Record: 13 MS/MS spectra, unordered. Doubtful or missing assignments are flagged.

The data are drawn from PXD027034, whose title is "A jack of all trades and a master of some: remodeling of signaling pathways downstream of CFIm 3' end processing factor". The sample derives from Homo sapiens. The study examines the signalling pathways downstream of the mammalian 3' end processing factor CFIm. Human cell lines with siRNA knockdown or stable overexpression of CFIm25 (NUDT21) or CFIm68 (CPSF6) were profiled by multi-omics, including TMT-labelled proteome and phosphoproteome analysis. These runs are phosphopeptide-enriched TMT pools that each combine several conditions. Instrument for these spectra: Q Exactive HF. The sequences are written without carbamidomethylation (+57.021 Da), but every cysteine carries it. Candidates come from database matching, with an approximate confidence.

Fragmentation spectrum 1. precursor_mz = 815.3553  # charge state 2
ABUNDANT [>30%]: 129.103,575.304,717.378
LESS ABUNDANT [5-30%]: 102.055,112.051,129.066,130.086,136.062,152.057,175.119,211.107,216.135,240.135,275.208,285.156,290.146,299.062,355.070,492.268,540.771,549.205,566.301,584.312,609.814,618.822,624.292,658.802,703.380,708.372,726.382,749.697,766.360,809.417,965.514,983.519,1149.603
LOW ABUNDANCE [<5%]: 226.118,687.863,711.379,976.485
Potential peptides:
1. SKS[Phospho]PS[Phospho]PPRLTEDR: 85%
Precursor error: -0.0 ppm; Matched intensity: 38%
Peaks accounted for:
| m/z | ion |
|---|---|
| 175.119 | y1 |
| 290.146 | y2 |
| 983.519 | y8 |
| 492.268 | y8²⁺ |
| 624.292 | y10²⁺ |
| 216.135 | b2 |
| 965.514 | y8-H2O |
| 1149.603 | y10-H3PO4 |
| 575.304 | y10-H3PO4²⁺ |
| 658.802 | y11-H3PO4²⁺ |
| 285.156 | b3-H3PO4 |
| 549.205 | b5-H3PO4 |
| 766.360 | parent-H3PO4²⁺ |
| 102.055 | Imm-E |

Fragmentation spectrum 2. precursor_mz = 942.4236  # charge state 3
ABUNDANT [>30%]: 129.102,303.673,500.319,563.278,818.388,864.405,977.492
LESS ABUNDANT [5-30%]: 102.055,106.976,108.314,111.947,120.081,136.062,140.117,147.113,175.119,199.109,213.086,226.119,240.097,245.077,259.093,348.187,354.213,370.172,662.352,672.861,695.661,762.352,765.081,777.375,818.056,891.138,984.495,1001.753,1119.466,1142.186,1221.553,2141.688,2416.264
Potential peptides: not identified

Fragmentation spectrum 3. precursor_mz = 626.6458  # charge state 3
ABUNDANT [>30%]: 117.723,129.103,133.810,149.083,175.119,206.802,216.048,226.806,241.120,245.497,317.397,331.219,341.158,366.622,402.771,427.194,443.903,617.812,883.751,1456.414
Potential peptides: unidentified

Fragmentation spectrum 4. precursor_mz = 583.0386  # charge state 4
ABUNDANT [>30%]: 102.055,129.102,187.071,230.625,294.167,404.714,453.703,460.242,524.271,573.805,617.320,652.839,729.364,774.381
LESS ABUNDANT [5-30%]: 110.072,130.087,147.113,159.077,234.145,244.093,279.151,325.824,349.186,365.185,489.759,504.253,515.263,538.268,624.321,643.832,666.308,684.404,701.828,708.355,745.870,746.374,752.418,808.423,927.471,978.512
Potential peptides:
1. KKLGAGEGGEASVS[Phospho]PEKTSTTSK: 99%
Precursor error: +1.8 ppm; Matched intensity: 60%
Peaks accounted for:
| m/z | ion |
|---|---|
| 147.113 | y1 |
| 234.145 | y2 |
| 624.321 | y6 |
| 752.418 | y7 |
| 978.512 | y9 |
| 489.759 | y9²⁺ |
| 666.308 | y12²⁺ |
| 701.828 | y13²⁺ |
| 129.102 | b2²⁺ |
| 684.404 | b7 |
| 130.087 | y1-NH3 |
| 524.271 | y10-H3PO4²⁺ |
| 573.805 | y11-H3PO4²⁺ |
| 617.320 | y12-H3PO4²⁺ |
| 652.839 | y13-H3PO4²⁺ |
| 745.870 | y15-H3PO4²⁺ |
| 774.381 | y16-H3PO4²⁺ |
| 159.077 | int. AS |
| 187.071 | int. GE |
| 244.093 | int. GEG |
| 102.055 | Imm-E |
| 746.374 | y15-H3PO4²⁺ 13C |

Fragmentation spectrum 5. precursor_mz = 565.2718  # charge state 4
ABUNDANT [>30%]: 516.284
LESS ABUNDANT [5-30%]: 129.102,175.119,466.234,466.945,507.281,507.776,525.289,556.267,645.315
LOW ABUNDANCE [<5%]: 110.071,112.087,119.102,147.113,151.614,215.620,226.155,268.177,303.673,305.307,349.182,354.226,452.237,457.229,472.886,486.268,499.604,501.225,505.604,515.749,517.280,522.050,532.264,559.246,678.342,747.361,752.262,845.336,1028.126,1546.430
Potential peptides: unknown

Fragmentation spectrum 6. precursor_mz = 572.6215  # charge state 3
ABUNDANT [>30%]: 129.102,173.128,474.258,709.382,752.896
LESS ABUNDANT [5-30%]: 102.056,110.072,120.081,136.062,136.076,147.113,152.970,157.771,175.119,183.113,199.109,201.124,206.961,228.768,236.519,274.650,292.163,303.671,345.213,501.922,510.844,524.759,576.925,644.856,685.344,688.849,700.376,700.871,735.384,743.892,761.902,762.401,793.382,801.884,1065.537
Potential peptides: unidentified

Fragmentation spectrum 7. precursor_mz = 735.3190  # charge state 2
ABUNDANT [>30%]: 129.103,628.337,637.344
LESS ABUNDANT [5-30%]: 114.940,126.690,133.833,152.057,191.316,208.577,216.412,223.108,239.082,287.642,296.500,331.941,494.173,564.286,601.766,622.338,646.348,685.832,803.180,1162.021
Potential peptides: not identified

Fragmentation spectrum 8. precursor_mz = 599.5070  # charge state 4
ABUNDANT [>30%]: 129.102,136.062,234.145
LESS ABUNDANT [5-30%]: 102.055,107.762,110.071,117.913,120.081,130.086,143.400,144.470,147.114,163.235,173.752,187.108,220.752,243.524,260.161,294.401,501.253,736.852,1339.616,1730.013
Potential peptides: unassigned

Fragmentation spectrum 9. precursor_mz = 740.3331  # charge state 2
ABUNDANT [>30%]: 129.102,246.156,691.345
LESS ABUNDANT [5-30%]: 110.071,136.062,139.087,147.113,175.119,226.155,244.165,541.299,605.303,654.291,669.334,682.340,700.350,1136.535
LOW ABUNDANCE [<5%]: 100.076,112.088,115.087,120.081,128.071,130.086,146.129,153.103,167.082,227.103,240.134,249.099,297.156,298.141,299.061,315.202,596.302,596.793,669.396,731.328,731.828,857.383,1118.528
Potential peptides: unknown

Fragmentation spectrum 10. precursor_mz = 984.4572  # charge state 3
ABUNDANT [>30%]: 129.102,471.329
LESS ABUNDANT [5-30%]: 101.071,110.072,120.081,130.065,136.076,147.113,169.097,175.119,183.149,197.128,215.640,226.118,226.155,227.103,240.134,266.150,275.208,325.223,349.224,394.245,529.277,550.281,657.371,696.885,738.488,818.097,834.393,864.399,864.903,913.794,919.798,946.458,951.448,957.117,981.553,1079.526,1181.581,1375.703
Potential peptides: unassigned

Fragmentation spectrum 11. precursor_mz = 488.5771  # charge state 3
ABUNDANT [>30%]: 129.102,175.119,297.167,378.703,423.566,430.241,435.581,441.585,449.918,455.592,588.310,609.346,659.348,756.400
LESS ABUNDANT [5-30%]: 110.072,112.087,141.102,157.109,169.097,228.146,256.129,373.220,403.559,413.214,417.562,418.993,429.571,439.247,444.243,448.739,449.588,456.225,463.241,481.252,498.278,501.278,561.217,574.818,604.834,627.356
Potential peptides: no reliable match

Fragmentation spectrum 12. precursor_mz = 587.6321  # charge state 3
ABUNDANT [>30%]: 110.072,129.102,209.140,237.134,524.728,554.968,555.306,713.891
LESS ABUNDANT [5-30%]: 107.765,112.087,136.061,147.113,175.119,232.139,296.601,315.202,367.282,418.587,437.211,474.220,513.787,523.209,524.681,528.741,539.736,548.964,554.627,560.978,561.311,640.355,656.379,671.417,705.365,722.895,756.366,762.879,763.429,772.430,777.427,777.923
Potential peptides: no peptide assigned

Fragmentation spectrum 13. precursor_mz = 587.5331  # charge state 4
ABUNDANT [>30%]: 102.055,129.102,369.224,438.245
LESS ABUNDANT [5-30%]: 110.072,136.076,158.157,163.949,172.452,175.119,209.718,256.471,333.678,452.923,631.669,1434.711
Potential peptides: no reliable match